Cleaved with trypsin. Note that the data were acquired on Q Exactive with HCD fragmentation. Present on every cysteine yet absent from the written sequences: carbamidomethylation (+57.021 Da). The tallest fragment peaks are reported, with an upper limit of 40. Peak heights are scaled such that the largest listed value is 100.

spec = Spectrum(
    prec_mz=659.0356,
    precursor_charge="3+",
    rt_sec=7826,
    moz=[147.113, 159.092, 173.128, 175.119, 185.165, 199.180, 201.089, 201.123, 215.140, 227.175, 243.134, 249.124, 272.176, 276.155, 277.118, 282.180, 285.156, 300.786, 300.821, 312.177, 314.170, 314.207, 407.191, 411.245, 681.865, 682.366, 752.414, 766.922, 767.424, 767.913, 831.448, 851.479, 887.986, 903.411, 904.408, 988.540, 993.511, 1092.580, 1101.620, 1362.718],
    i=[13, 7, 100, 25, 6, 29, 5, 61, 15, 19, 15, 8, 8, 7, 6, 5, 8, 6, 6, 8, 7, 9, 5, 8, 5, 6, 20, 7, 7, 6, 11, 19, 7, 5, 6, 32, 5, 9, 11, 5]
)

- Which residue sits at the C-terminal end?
  Residue: arginine (R).

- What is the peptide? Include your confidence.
  SLLEAVNFLHVNNIVHR, 99%

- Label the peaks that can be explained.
  173.128 is a2 | 175.119 is y1 | 199.180 is int LL-CO | 201.123 is b2 | 215.140 is int LE-CO | 227.175 is int LL | 243.134 is int LE | 285.156 is int AVN | 312.177 is y2 | 314.170 is int LEA | 314.207 is b3 | 411.245 is y3 | 681.865 is y11++ | 682.366 is y11++ 13C | 752.414 is y6 | 766.922 is y13++ | 767.424 is y13++ 13C | 831.448 is y14++ | 851.479 is y7 | 887.986 is y15++ | 988.540 is y8 | 1101.620 is y9 | 1362.718 is y11

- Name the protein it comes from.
  Phosphorylase b kinase gamma catalytic chain, liver/testis isoform (Phkg2, P31325), residues 136 to 152.